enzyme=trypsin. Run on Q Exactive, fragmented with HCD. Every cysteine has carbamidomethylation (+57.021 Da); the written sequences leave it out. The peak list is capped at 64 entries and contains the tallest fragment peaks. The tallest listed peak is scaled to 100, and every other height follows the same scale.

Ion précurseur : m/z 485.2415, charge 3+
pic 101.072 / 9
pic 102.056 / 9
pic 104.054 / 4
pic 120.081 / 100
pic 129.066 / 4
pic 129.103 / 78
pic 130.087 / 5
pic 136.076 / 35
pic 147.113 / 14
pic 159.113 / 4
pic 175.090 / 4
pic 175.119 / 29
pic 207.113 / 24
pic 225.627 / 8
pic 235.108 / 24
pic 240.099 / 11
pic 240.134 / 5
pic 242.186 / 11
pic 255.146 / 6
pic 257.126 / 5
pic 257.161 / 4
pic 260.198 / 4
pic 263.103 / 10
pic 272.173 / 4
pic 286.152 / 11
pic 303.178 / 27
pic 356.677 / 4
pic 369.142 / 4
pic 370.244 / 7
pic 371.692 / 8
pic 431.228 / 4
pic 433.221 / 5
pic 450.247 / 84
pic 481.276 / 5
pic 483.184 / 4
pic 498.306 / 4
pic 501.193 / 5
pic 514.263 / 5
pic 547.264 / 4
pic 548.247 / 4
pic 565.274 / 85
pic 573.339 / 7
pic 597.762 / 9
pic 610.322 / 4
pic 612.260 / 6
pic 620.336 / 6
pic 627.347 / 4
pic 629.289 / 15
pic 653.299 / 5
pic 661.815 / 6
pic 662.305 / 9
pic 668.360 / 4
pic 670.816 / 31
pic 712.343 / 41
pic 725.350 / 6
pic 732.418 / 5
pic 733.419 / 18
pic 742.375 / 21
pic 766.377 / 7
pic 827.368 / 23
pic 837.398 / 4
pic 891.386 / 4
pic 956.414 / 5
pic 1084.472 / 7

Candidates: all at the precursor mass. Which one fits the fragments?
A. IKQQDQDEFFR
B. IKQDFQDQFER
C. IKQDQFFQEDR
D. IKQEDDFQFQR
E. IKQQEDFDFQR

Candidate E: IKQQEDFDFQR. Matched b and y ions by option: 7 for A, 5 for B, 5 for C, 8 for D and 17 for E.

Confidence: very strong, 99%
Assignments: 101.072 imm. Q, 102.056 imm. E, 120.081 imm. F, 175.119 y1, 225.627 y3++, 235.108 DF-CO internal, 242.186 b2, 257.126 QQ internal, 257.161 KQ internal, 263.103 DF internal, 286.152 y2-NH3, 303.178 y2, 356.677 y5++, 370.244 b3, 371.692 b6++, 433.221 y3-NH3, 450.247 y3, 481.276 b4-NH3, 498.306 b4, 501.193 QQED internal, 514.263 KQQE internal, 547.264 y4-H2O, 548.247 y4-NH3, 565.274 y4, 597.762 y9-H2O++, 610.322 b5-NH3, 627.347 b5, 661.815 y10-H2O++, 662.305 y10-NH3++, 670.816 y10++, 712.343 y5, 725.350 b6-NH3, 742.375 b6, 827.368 y6, 956.414 y7, 1084.472 y8